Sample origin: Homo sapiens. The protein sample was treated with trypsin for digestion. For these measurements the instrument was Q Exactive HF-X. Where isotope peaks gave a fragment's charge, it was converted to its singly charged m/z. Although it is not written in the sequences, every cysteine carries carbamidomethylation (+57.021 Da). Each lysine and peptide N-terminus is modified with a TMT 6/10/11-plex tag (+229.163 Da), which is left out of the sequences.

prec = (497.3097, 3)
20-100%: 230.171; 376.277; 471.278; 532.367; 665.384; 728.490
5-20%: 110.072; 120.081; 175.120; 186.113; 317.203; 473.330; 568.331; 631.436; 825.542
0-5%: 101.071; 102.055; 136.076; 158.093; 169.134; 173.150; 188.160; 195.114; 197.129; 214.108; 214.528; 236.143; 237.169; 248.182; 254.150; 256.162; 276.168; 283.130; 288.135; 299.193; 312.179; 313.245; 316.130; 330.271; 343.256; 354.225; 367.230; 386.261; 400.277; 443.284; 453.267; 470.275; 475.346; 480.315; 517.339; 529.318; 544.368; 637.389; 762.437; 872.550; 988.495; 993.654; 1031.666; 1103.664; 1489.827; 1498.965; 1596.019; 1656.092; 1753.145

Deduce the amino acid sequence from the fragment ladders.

For precursor m/z 497.3097 and charge 3+: neutral mass 1488.907 Da.

y series, read from the C-terminus, starting from water plus a proton (19.018):
y1 376.277: +357.259 = K(+229.16)
y2 475.346: +99.069 = V
y3 532.367: +57.021 = G
y4 631.436: +99.069 = V
y5 728.490: +97.054 = P
y6 825.542: +97.052 = P
From the last y ion to the whole peptide (MH+): 664.37 = residues left unassigned

b series, N-terminal residue first, counted from a proton (1.007):
b1 317.203: +316.196 = S with the terminal +229.16
b3 471.278: +154.075 = a gap that fits G + P (order open)
b4 568.331: +97.053 = P
b5 665.384: +97.053 = P
b6 762.437: +97.053 = P

Partial sequence: S<154.075>PPPPVGVK.

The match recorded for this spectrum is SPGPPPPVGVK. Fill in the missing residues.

PG weighs 154.074, for the gap of 154.075.
Peptide mass: 1488.907 Da (calculated).

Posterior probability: 99%
Fragment ions: 376.277 y1, 475.346 y2, 532.367 y3, 631.436 y4, 728.490 y5, 825.542 y6, 317.203 b1, 471.278 b3, 568.331 b4, 665.384 b5, 762.437 b6, 453.267 b3-H2O, 386.261 a2, 443.284 a3, 637.389 a5, 169.134 int(PV-CO), 195.114 int(PP), 197.129 int(PV), 254.150 int(PVG), 230.171 intact tag